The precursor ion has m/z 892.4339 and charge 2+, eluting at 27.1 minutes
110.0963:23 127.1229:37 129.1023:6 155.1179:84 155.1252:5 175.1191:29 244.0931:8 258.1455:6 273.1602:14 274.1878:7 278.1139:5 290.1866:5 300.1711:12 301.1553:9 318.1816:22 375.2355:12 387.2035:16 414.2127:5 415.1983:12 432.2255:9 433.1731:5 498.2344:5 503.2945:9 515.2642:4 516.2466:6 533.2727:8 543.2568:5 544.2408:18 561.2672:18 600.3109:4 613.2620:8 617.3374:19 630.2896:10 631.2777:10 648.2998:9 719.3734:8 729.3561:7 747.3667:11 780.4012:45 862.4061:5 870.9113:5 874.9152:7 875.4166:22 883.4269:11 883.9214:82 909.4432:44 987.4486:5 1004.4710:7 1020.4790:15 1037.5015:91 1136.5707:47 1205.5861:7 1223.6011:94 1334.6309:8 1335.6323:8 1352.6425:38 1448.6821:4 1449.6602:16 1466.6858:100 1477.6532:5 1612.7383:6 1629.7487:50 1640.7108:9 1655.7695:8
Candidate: [Delta:H(2)C(2)]-KYNESVQEYNQTVR, probability 90%
Mods: an acetaldehyde adduct on the N-terminus
Calculated mass: 1782.8537 Da
Mass error: -0.2 ppm
Bond coverage: 13 of 13
Observed mass: 1782.853 Da
Residues whose order the peaks leave open: none
Marked peaks:
a1	127.1229
b1	155.1179
y1	175.1191
internal NE	244.0931
y2	274.1878
internal YN	278.1139
a2	290.1866
b2-H2O	300.1711
b2-NH3	301.1553
b2	318.1816
y3	375.2355
b3-H2O	414.2127
b3-NH3	415.1983
b3	432.2255
y4	503.2945
a4	533.2727
b4-H2O	543.2568
b4-NH3	544.2408
b4	561.2672
y5-NH3	600.3109
y5	617.3374
b5-H2O	630.2896
b5-NH3	631.2777
b5	648.2998
a6	719.3734
b6-H2O	729.3561
b6	747.3667
y6	780.4012
precursor-H2O^2+	883.4269
precursor-NH3^2+	883.9214
y7	909.4432
b8-NH3	987.4486
b8	1004.4710
y8-NH3	1020.4790
y8	1037.5015
y9	1136.5707
y10-H2O	1205.5861
y10	1223.6011
y11-H2O	1334.6309
y11-H2O M+1	1335.6323
y11	1352.6425
y12-H2O	1448.6821
y12-NH3	1449.6602
y12	1466.6858
y13-NH3	1612.7383
y13	1629.7487

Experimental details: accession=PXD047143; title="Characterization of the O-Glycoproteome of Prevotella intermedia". The sample analysed here came from Prevotella intermedia ATCC 25611 = DSM 20706. Sample details: strain: ATCC 25611. Protease used: trypsin. The measurements were made on Orbitrap Fusion Lumos.